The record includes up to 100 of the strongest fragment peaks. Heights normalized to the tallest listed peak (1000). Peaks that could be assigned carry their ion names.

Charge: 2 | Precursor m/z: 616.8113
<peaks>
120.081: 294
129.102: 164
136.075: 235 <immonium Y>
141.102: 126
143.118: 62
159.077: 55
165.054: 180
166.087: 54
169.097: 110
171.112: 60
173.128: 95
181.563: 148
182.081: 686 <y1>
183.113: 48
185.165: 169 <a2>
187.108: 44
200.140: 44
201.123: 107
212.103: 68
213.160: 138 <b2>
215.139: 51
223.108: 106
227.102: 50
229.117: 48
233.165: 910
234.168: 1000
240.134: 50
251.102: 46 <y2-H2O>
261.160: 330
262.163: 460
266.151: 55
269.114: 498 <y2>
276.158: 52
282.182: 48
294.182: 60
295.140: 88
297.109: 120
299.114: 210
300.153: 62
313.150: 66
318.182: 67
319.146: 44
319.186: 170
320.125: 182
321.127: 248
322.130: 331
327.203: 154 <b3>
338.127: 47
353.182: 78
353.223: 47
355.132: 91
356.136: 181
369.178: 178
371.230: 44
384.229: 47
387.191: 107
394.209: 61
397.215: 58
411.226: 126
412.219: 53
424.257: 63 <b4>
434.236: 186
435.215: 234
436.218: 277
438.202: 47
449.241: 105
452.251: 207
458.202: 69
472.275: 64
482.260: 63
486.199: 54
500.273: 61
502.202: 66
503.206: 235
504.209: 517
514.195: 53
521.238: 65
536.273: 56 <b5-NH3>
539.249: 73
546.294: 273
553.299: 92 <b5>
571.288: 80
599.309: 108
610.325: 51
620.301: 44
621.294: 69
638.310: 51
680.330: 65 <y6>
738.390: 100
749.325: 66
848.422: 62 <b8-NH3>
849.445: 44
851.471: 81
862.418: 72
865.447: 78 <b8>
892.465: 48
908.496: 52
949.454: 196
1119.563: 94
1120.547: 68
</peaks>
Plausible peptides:
  VLNPEPNTVSY: 0.99
PTMs: none
Formula: C55H85N13O19
Monoisotopic mass: 1231.6085 Da
Termini: one end was not made by the enzyme

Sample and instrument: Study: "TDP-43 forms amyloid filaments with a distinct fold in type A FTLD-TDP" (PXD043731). Origin (species): Homo sapiens. Enzyme used for proteolysis: chymotrypsin. Measured on Orbitrap Eclipse (HCD).